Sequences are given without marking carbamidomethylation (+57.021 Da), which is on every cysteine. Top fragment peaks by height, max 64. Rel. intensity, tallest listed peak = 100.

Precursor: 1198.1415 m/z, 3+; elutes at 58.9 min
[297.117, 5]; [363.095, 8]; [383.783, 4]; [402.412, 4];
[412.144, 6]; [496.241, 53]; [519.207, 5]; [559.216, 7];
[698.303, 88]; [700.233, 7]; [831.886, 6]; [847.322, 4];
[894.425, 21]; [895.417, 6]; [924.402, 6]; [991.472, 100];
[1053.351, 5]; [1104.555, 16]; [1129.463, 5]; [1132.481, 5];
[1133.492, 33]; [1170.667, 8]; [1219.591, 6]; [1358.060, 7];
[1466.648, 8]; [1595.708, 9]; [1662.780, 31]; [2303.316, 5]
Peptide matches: {"QNADQCCPEYECVCDPVSCDLPPVPHCER isolated at M+1": "good"}
PTMs: only the fixed ones; Chemical formula: C144H219N43O53S6; Matched intensity: 80%; Cleavages seen: 8 of 28; Protein's organism: Homo sapiens; Precursor neutral mass: 3591.403 Da (M+1 peak); Order not shown by the fragments: Q1-C7, P8-D15, P16-V17, S18-C19, P23-V24, P25-R29
Fragment ions:
297.117 → b3-NH3
363.095 → int. SCD
412.144 → b4-NH3
496.241 → y8++
519.207 → int. PEYE
559.216 → int. PVSCD
698.303 → y5
700.233 → b6-NH3
831.886 → y14++
894.425 → y7
991.472 → y8
1104.555 → y9
1219.591 → y10
1358.060 → y22++
1466.648 → y12
1662.780 → y14

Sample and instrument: Sample: Homo sapiens. Experimental condition: clinical group: rheumatoid arthritis; material: CD14+ monocytes; treatment: tocilizumab; time: 4 months; method: LC-MS/MS Q Exactive. The enzyme used for digestion was trypsin. Fragmentation used: HCD.